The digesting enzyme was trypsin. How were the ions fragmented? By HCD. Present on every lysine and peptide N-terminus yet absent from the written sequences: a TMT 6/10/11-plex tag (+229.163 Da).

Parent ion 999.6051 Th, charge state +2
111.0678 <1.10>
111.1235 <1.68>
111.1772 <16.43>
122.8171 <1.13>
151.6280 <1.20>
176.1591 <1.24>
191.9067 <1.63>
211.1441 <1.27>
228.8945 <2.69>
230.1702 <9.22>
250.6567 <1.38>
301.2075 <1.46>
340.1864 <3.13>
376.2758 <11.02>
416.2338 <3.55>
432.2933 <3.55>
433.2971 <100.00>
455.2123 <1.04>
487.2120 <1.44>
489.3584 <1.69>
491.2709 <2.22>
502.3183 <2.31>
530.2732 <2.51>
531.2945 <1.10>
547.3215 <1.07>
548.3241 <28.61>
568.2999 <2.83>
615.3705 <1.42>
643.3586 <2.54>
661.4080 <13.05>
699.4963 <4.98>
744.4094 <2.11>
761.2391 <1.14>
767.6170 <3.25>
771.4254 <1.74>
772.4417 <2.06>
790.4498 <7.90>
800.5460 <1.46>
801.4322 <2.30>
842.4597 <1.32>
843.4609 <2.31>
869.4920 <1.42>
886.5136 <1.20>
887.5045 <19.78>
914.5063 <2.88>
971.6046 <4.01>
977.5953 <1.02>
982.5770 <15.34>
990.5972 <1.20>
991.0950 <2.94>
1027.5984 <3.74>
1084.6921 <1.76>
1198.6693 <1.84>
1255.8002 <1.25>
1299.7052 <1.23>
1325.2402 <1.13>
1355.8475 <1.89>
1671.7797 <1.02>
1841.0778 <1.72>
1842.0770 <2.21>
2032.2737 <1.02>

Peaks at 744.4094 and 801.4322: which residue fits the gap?
They sit 57.0228 apart, and that matches glycine (G) (residue mass 57.0215).

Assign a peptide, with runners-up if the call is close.
* ADNITGLIGNTPLLK [99%]

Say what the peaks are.
m/z 376.28: y1
m/z 489.36: y2
m/z 699.50: y4
m/z 800.55: y5
m/z 971.60: y7
m/z 1084.69: y8
m/z 1355.85: y11
m/z 301.21: b1
m/z 416.23: b2
m/z 530.27: b3
m/z 643.36: b4
m/z 744.41: b5
m/z 801.43: b6
m/z 914.51: b7
m/z 1027.60: b8
m/z 1198.67: b10
m/z 1299.71: b11
m/z 615.37: a4
m/z 886.51: a7
m/z 990.60: parent-H2O(2+)
m/z 991.10: parent-NH3(2+)
m/z 230.17: tag ion